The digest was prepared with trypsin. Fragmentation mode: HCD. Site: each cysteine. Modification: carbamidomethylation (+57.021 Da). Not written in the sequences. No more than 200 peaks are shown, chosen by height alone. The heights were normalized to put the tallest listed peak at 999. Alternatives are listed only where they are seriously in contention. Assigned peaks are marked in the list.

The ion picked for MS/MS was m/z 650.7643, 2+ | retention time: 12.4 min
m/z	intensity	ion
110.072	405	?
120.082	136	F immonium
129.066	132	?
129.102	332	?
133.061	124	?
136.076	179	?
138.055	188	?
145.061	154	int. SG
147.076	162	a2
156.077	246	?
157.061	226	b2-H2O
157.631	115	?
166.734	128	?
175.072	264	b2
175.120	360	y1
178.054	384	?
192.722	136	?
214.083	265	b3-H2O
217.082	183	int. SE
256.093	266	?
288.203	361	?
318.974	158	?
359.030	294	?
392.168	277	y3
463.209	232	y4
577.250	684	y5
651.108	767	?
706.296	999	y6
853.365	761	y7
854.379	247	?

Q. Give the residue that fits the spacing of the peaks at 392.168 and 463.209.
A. The gap comes to 71.041. The residue that fits is alanine (A), residue mass 71.037.

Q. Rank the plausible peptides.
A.
1. SSGSEFENACGR (99%)

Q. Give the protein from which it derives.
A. Glutamate--tRNA ligase, cytoplasmic (At5g26710, O82462), residues 92 to 103 (other genes whose proteins hold it: 4).